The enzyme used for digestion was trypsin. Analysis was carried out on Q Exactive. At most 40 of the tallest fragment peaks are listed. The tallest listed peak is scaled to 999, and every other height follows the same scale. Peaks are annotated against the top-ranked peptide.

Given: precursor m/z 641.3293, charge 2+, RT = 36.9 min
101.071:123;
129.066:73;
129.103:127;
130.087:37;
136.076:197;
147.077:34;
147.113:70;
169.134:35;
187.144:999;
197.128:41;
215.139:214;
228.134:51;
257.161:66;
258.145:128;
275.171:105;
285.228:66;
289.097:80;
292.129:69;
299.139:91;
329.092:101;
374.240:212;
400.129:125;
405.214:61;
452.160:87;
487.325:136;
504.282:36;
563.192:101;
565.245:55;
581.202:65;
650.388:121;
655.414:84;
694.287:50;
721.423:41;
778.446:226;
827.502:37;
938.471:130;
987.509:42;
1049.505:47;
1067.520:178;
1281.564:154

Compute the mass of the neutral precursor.
It is 1280.644 Da, since (m/z − 1.00728) × 2 gives that value.

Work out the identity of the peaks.
147.113 = y1, 275.171 = y2, 374.240 = y3, 487.325 = y4, 650.388 = y5, 721.423 = y6, 778.446 = y7, 938.471 = y8, 1067.520 = y9, 215.139 = b2, 129.103 = y1-H2O, 130.087 = y1-NH3, 257.161 = y2-H2O, 258.145 = y2-NH3, 1049.505 = y9-H2O, 197.128 = b2-H2O, 187.144 = a2, 129.066 = internal GA, 228.134 = internal VQ, 289.097 = internal C(cam)GA, 292.129 = internal GAY, 405.214 = internal GAYI, 452.160 = internal C(cam)GAY, 504.282 = internal YIVQ, 101.071 = Imm-Q, 136.076 = Imm-Y

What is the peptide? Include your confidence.
TIEC(cam)GAYIVQK (confidence 0.99)

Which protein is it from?
Transketolase (tkt, A0A0B7GWP7, Treponema phagedenis), residues 537 to 547.

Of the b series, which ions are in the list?
b2.

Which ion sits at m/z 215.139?
Peak at m/z 215.139, assigned b2: the first 2 residues (TI), charge 1+.